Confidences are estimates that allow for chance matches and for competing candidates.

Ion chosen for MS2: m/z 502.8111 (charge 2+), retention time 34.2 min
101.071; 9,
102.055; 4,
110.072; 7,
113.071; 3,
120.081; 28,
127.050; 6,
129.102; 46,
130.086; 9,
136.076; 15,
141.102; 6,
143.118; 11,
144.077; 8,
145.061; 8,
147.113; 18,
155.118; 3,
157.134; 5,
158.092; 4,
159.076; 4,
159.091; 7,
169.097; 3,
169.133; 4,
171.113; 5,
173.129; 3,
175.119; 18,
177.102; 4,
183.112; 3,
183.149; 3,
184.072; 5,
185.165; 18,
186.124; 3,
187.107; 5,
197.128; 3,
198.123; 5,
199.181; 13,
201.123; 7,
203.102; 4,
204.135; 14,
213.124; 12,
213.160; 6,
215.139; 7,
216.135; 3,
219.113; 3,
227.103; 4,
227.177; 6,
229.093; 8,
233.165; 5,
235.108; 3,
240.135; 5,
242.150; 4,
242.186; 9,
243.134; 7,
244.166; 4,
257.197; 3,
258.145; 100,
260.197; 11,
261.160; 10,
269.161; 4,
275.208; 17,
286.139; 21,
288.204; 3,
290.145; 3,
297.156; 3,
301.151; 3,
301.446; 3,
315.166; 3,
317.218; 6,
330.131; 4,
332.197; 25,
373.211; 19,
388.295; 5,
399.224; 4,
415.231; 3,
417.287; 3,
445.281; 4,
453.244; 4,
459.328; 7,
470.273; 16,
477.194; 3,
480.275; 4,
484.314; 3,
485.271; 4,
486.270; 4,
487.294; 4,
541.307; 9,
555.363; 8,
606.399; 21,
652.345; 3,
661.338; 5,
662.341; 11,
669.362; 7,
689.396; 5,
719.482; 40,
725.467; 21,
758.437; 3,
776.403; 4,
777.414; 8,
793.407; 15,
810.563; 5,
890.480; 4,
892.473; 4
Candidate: [Carbamidomethyl]-DIIFAIKK (40%); alternatively D[Carbamidomethyl]IIFAIKK (30%)
These differ only in where the modification sits.
Neutral mass: 1003.608 Da
Peak labels (first sequence): {"imm F": 120.081, "y1-H2O": 129.102, "y1-NH3": 130.086, "a1": 145.061, "y1": 147.113, "y2-H2O": 257.197, "a2": 258.145, "y2": 275.208, "b2": 286.139, "internal-IFA": 332.197, "y3": 388.295, "b3": 399.224, "internal-IIFA": 445.281, "y4": 459.328, "y5": 606.399, "y6": 719.482}

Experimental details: Sampled organism(s): Equus caballus. Sample conditions: material: embryo (conceptus). Proteolysis: trypsin. For these measurements the instrument was Q Exactive HF and fragmentation was done by HCD.